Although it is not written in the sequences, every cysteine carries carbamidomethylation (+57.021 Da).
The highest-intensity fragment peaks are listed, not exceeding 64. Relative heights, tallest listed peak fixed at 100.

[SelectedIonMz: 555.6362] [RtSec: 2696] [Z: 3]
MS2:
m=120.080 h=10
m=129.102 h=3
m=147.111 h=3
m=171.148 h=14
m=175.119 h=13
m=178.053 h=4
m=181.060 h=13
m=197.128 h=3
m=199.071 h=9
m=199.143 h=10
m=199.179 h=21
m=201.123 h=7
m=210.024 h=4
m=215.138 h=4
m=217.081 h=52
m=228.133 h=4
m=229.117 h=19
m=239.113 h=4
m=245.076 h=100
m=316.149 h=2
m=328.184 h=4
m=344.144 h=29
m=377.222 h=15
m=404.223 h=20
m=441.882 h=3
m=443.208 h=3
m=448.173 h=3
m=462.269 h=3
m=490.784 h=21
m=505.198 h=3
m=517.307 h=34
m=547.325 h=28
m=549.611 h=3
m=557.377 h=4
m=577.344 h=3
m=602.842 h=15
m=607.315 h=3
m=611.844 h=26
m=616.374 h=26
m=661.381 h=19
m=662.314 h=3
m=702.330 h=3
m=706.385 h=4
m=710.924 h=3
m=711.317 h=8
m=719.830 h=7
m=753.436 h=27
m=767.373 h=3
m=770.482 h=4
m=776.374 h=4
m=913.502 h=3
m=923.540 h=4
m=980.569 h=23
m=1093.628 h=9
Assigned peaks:
175.12,y1
404.22,y4
517.31,y5
616.37,y6
753.44,y7
377.22,y7^2
923.54,y9
462.27,y9^2
980.57,y10
490.78,y10^2
547.33,y11^2
611.84,y12^2
661.38,y13^2
245.08,b2
344.14,b3
443.21,b4
602.84,y12-H2O^2
217.08,a2
316.15,a3
171.15,int. VV-CO
199.14,int. VV
201.12,int. EV-CO
228.13,int. LGG
229.12,int. EV
328.18,int. EVV
Proposed sequence: DEVVELGGLHVIGTAR
Est. probability: 99%
Mods: none
Molecular formula: C72H121N21O24
Theoretical neutral mass: 1663.8893 Da
Precursor error: -1.5 ppm
Matched intensity: 77%
Cleavages seen: 11 of 15
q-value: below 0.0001
Protein: Protein translocase subunit SecA (secA, A0A9R0NSB5)
Position in protein: 513-528
Organism: Amycolatopsis mediterranei
Precursor neutral mass: 1663.887 Da
Order taken from the database: D1-E2, G8-L9, G13-A15

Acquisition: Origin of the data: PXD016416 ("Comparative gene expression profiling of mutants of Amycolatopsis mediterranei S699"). Sample organism: Amycolatopsis mediterranei S699. Sample conditions: material: cells. The sample was digested using trypsin. Source instrument: Q Exactive.